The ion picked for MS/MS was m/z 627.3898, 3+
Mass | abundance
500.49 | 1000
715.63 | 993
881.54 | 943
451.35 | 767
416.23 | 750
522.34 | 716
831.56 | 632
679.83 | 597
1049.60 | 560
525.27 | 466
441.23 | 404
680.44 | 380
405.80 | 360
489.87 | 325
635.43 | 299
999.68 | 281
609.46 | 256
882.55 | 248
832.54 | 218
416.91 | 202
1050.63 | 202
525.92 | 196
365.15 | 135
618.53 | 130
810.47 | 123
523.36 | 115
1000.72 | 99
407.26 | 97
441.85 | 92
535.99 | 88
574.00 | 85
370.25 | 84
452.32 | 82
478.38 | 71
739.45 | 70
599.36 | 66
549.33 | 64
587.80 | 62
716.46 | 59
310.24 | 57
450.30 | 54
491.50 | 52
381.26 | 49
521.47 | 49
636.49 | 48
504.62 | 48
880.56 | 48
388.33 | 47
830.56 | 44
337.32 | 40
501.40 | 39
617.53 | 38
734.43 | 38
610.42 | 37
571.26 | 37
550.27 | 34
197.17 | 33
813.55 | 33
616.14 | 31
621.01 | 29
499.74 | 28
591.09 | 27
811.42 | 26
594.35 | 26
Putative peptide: [+304.2071]-TVYAAAPAPVLAK[+304.2071]
Estimated confidence: 99%
Also possible: -
Modifications: a TMTpro tag on the N-terminus and a TMTpro tag on K13 | Chemical formula: C76[13C]14H148N16[15N]4O22 | Calculated mass: 1879.1428 Da | Cleavages seen: 9 of 12 | Species: Drosophila melanogaster
Assigned peaks:
370.25,b(4)++
441.23,b(6)++
451.35,y(1)
452.32,y(1) 13C
489.87,b(7)++
500.49,y(7)++
522.34,y(2)
523.36,y(2) 13C
525.27,b(8)++
535.99,y(8)++
574.00,b(9)++
635.43,y(3)
636.49,y(3) 13C
679.83,b(11)++
715.63,b(12)++
734.43,y(4)
739.45,b(4)
810.47,b(5)
811.42,b(5) 13C
813.55,y(5)-H2O
831.56,y(5)
832.54,y(5) 13C
881.54,b(6)
882.55,b(6) 13C
999.68,y(7)
1000.72,y(7) 13C
1049.60,b(8)
1050.63,b(8) 13C

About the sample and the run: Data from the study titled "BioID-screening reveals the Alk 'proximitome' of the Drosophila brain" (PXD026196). Species of origin: Drosophila melanogaster. The study maps proteins in proximity to the receptor tyrosine kinase Alk in the Drosophila larval brain by in vivo proximity labelling with BirA*, TurboID and miniTurbo fused to endogenous Alk via CRISPR/Cas9 knock-in. Biotinylated proteins were enriched on streptavidin and quantified by multiplexed TMTpro LC-MS/MS against control brains. Experimental condition: material: larval brain; extract: streptavidin pull-down of biotinylated proteins. The protease used was trypsin. Recorded with CID fragmentation (instrument: Orbitrap Fusion Lumos). The fragment scans are low resolution (about ±0.5 m/z).